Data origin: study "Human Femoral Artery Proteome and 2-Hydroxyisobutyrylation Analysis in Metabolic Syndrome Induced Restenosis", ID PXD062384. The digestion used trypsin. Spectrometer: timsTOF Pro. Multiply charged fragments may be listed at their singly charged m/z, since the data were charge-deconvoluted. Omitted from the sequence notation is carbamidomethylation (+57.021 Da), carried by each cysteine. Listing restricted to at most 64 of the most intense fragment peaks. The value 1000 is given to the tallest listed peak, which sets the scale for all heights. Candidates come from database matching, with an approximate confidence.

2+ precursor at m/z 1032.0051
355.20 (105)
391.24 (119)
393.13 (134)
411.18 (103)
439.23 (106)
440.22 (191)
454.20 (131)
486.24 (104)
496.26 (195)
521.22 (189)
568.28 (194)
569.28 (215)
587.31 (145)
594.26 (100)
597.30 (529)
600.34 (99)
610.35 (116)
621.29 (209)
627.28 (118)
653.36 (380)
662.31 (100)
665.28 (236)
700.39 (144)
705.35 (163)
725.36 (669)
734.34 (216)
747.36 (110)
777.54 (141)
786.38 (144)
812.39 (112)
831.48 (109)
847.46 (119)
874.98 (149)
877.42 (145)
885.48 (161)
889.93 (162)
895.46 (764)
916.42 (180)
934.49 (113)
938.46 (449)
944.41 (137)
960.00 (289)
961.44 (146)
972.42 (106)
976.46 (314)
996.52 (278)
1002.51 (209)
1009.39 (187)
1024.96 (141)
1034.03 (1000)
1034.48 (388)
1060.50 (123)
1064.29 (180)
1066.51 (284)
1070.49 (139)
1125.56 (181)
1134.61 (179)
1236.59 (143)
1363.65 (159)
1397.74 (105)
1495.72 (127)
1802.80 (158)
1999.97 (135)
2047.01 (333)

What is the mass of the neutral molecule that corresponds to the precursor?
The neutral mass is 2061.996 Da, from (m/z − 1.00728) × 2.

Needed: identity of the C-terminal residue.
R, that is, arginine.

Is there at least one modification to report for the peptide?
Modifications to report: none.

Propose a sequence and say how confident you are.
LYYQLEQETGIQTGYTR (high)

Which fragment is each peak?
- 439.23: y3
- 440.22: b3
- 496.26: y4
- 568.28: b4
- 597.30: y5
- 725.36: y6
- 812.39: y14²⁺
- 895.46: y8
- 938.46: b7
- 996.52: y9
- 1125.56: y10
- 1236.59: y11-NH3
- 1495.72: y13

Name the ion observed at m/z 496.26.
m/z 496.26 represents y4, namely the last 4 residues (GYTR), charge 1+.

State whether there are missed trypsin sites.
There are none.